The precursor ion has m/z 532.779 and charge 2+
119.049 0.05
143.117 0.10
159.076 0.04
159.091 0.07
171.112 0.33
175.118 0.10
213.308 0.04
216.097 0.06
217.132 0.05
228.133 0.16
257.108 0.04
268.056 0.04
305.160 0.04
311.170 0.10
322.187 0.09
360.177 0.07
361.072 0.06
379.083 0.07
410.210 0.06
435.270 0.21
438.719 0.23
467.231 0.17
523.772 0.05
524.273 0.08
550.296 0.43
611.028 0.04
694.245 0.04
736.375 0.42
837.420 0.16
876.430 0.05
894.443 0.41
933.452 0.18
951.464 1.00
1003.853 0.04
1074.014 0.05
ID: IGGTWDLFR
Match confidence: high, 99%
Modified residues: none
Elemental formula: C50H73N13O13
Source protein: Flavin-binding monooxygenase (MSMEI_1992, I7FI54)
Residues: 48-56
Species: Mycolicibacterium smegmatis
Neutral mass: 1063.543 Da
Order not fixed by the main ion series: none
Fragment matches: a2 143.117, int GT 159.076, W immonium 159.091, b2 171.112, y1 175.118, int GGT 216.097, b3 228.133, y2-NH3 305.160, b4-H2O 311.170, y2 322.187, y5-NH3++ 360.177, y6-H2O++ 410.210, y3 435.270, y7-H2O++ 438.719, y8-H2O++ 467.231, precursor-H2O++ 523.772, y4 550.296, y5 736.375, y6 837.420, y7-H2O 876.430, y7 894.443, y8-H2O 933.452, y8 951.464

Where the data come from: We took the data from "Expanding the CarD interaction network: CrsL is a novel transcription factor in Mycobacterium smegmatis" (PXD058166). The sample originates from Mycolicibacterium smegmatis. Sample conditions: material: cells; genotype: ApeB-FLAG; treatment: anhydrotetracycline induction; dose: 10 ng/mL anhydrotetracycline; time: stationary phase (24 h); medium: Middlebrook 7H9 with 0.2% glycerol and 0.05% Tween 80; extract: anti-FLAG immunoprecipitation eluate. The protease used was trypsin. MS instrument: Orbitrap Fusion Lumos | fragmentation: HCD.